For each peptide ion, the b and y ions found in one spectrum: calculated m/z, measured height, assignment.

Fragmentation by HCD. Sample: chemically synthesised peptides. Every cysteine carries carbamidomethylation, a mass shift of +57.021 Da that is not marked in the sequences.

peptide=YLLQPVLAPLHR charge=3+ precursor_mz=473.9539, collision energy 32
* 156.593/1 (y2++)
* 175.119/17 (y1)
* 213.135/1 (y3++)
* 261.661/35 (y4++)
* 277.155/45 (b2)
* 297.180/6 (y5++)
* 312.178/12 (y2)
* 353.722/2 (y6++)
* 390.239/11 (b3)
* 403.256/2 (y7++)
* 425.262/12 (y3)
* 451.782/25 (y8++)
* 515.811/1 (y9++)
* 518.297/21 (b4)
* 522.315/100 (y4)
* 572.353/1 (y10++)
* 593.352/44 (y5)
* 615.350/6 (b5)
* 706.436/62 (y6)
* 714.419/8 (b6)
* 805.504/9 (y7)
* 827.503/2 (b7)
* 902.557/41 (y8)
* 1030.616/1 (y9)

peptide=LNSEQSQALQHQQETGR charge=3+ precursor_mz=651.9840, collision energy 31
* 175.119/4 (y1)
* 228.134/61 (b2)
* 232.140/8 (y2)
* 315.166/14 (b3)
* 333.188/19 (y3)
* 359.678/1 (y6++)
* 428.207/19 (y7++)
* 444.209/6 (b4)
* 462.231/14 (y4)
* 492.236/8 (y8++)
* 548.778/18 (y9++)
* 572.267/3 (b5)
* 584.297/36 (y10++)
* 590.289/24 (y5)
* 648.326/14 (y11++)
* 659.299/1 (b6)
* 682.831/5 (b12++)
* 691.842/84 (y12++)
* 718.348/33 (y6)
* 746.861/23 (b13++)
* 755.871/41 (y13++)
* 811.382/13 (b14++)
* 820.393/29 (y14++)
* 855.407/74 (y7)
* 858.395/2 (b8)
* 863.909/100 (y15++)
* 920.930/31 (y16++)
* 983.465/31 (y8)
* 1096.549/18 (y9)
* 1167.587/15 (y10)
* 1295.645/4 (y11)
* 1382.677/5 (y12)
* 1510.736/1 (y13)

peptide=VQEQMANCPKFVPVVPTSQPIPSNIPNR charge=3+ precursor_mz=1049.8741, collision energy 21
* 175.119/3 (y1)
* 228.134/5 (b2)
* 357.177/3 (b3)
* 386.215/20 (y3)
* 485.235/2 (b4)
* 499.299/2 (y4)
* 504.285/8 (y9++)
* 568.315/4 (y10++)
* 616.276/4 (b5)
* 667.305/3 (b11++)
* 687.313/3 (b6)
* 710.881/100 (y13++)
* 716.839/11 (b12++)
* 760.415/13 (y14++)
* 765.366/4 (b13++)
* 797.426/46 (y7)
* 814.900/17 (b14++)
* 858.476/23 (y16++)
* 864.434/37 (b15++)
* 910.510/2 (y8)
* 912.960/2 (b16++)
* 961.387/5 (b8)
* 963.484/4 (b17++)
* 1007.563/90 (y9)
* 1071.030/20 (b19++)
* 1094.118/3 (y20++)
* 1135.622/7 (y10)
* 1176.098/10 (b21++)
* 1222.654/5 (y11)
* 1231.155/2 (y22++)
* 1323.702/4 (y12)
* 1325.162/2 (b24++)
* 1333.603/4 (b11)
* 1381.704/4 (b25++)
* 1420.754/41 (y13)
* 1432.671/21 (b12)
* 1519.823/4 (y14)
* 1628.792/4 (b14)
* 1715.944/3 (y16)
* 1727.861/30 (b15)

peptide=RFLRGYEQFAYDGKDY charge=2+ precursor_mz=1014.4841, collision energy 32
* 425.203/3 (y3)
* 482.225/5 (y4)
* 573.362/2 (b4)
* 597.251/2 (y5)
* 634.830/2 (b10++)
* 716.362/4 (b11++)
* 773.875/100 (b12++)
* 802.386/2 (b13++)
* 866.434/15 (b14++)
* 922.489/3 (b7)
* 923.947/50 (b15++)
* 1106.479/2 (y9)

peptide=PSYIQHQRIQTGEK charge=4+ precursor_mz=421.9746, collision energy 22
* 147.113/7 (y1)
* 185.092/5 (b2)
* 276.155/1 (y2)
* 333.177/1 (y3)
* 337.510/1 (b8+++)
* 348.155/3 (b3)
* 363.682/5 (b6++)
* 366.200/8 (y9+++)
* 375.205/1 (b9+++)
* 408.886/1 (y10+++)
* 416.238/8 (y7++)
* 417.891/3 (b10+++)
* 427.711/1 (b7++)
* 434.225/2 (y4)
* 446.581/6 (y11+++)
* 451.574/2 (b11+++)
* 461.239/5 (b4)
* 470.581/5 (b12+++)
* 480.267/27 (y8++)
* 500.935/32 (y12+++)
* 505.762/1 (b8++)
* 513.595/25 (b13+++)
* 529.946/100 (y13+++)
* 548.797/28 (y9++)
* 562.304/2 (b9++)
* 589.298/4 (b5)
* 612.826/11 (y10++)
* 626.333/1 (b10++)
* 669.368/12 (y11++)
* 675.367/1 (y6)
* 676.857/1 (b11++)
* 705.368/4 (b12++)
* 726.357/1 (b6)
* 750.900/1 (y12++)

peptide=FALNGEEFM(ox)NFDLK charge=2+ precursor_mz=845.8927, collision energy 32
* 147.113/18 (y1)
* 219.113/100 (b2)
* 260.197/27 (y2)
* 332.197/11 (b3)
* 375.224/18 (y3)
* 446.240/4 (b4)
* 503.261/2 (b5)
* 522.292/13 (y4)
* 636.335/22 (y5)
* 680.298/2 (y11++)
* 761.346/2 (b7)
* 783.371/16 (y6)
* 930.439/21 (y7)
* 1059.482/20 (y8)
* 1188.524/8 (y9)
* 1245.546/27 (y10)
* 1359.589/19 (y11)
* 1472.673/4 (y12)

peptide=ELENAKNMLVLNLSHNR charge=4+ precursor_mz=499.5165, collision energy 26
* 175.119/1 (y1)
* 243.134/4 (b2)
* 257.130/1 (y4++)
* 289.162/7 (y2)
* 313.672/3 (y5++)
* 318.182/4 (y8+++)
* 355.877/2 (y9+++)
* 370.694/22 (y6++)
* 426.221/8 (y3)
* 427.236/59 (y7++)
* 476.770/100 (y8++)
* 480.270/4 (y12+++)
* 503.949/10 (y13+++)
* 513.253/28 (y4)
* 533.312/37 (y9++)
* 541.963/18 (y14+++)
* 584.977/23 (y15+++)
* 598.832/5 (y10++)
* 622.672/1 (y16+++)
* 626.337/20 (y5)
* 628.339/1 (b11++)
* 655.854/4 (y11++)
* 740.380/26 (y6)
* 853.464/10 (y7)
* 930.435/1 (b8)
* 952.532/1 (y8)

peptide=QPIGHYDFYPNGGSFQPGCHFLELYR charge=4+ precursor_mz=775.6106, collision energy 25
* 175.119/7 (y1)
* 226.119/4 (b2)
* 338.182/3 (y2)
* 479.725/6 (b8++)
* 561.256/4 (b9++)
* 609.783/3 (b10++)
* 646.316/31 (y10++)
* 660.312/100 (y17+++)
* 693.393/4 (y5)
* 710.346/4 (y11++)
* 714.667/6 (y18+++)
* 767.341/28 (b14++)
* 783.880/5 (y12++)
* 827.396/7 (y13++)
* 855.906/8 (y14++)
* 884.417/25 (y15++)
* 941.439/50 (y16++)
* 958.442/12 (b8)
* 977.520/7 (y7)
* 981.942/16 (b18++)
* 989.965/54 (y17++)
* 1121.505/15 (b9)
* 1291.625/12 (y10)

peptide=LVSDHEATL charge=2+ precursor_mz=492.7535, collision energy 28
* 132.102/66 (y1)
* 213.160/37 (b2)
* 233.150/23 (y2)
* 752.357/21 (b7)
* 772.347/100 (y7)
* 853.405/24 (b8)
* 871.416/29 (y8)

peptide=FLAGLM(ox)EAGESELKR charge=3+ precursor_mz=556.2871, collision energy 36
* 152.111/1 (y2++)
* 175.119/33 (y1)
* 208.653/1 (y3++)
* 261.160/40 (b2)
* 303.214/10 (y2)
* 316.690/4 (y5++)
* 332.197/3 (b3)
* 381.211/1 (y6++)
* 409.722/6 (y7++)
* 416.298/16 (y3)
* 445.241/9 (y8++)
* 502.302/3 (b5)
* 509.762/5 (y9++)
* 545.341/10 (y4)
* 583.280/26 (y10++)
* 632.373/38 (y5)
* 639.822/6 (y11++)
* 649.338/1 (b6)
* 703.851/15 (y13++)
* 760.393/2 (y14++)
* 761.415/15 (y6)
* 818.437/100 (y7)
* 889.474/77 (y8)
* 1018.516/58 (y9)
* 1165.552/9 (y10)